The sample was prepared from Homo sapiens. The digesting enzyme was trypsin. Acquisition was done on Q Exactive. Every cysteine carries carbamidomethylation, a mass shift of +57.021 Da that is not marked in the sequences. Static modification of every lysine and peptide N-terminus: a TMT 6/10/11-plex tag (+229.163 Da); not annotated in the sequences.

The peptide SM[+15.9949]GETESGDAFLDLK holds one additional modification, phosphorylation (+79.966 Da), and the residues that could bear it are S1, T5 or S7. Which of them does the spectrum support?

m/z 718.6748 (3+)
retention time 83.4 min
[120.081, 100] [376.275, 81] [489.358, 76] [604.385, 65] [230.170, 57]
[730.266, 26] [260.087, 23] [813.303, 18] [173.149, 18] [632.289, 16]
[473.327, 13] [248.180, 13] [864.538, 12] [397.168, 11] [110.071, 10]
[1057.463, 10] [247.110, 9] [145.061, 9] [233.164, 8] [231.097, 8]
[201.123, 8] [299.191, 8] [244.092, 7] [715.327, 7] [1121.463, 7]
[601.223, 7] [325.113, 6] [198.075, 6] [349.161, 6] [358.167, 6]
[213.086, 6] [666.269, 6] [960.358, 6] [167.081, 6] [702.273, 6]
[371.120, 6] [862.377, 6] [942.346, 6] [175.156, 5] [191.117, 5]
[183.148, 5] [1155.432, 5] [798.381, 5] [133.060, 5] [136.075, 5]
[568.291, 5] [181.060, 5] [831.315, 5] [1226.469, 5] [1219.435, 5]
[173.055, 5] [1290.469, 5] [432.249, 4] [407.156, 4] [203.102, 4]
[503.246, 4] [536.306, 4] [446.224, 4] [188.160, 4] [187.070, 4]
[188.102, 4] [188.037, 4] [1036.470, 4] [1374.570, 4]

Answer: S1 (S[+79.9663]M[+15.9949]GETESGDAFLDLK). S1 accounts for b1 at 397.168, b3 at 601.223 and b4 at 730.266, which T5 cannot do. Putting the modification on S1 matches b1 at 397.168, b3 at 601.223 and b4 at 730.266; putting it on S7 does not.

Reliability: 0.99
Assigned peaks: 120.081 -> immonium F | 145.061 -> int. SG | 173.055 -> int. GD | 187.070 -> int. GE | 203.102 -> int. ET-CO | 213.086 -> int. ET-H2O | 230.170 -> tag ion | 231.097 -> int. ET | 244.092 -> int. GDA | 260.087 -> int. SGD | 376.275 -> y1 | 397.168 -> b1 | 446.224 -> b2-H3PO4 | 489.358 -> y2 | 503.246 -> b3-H3PO4 | 601.223 -> b3 | 604.385 -> y3 | 632.289 -> b4-H3PO4 | 666.269 -> b4-CH4SO | 702.273 -> a4 | 730.266 -> b4 | 813.303 -> b5-H2O | 831.315 -> b5 | 862.377 -> b6-H3PO4 | 864.538 -> y5 | 942.346 -> b6-H2O | 960.358 -> b6 | 1121.463 -> b9-H3PO4 | 1155.432 -> b9-CH4SO | 1219.435 -> b9 | 1226.469 -> b10-CH4SO | 1290.469 -> b10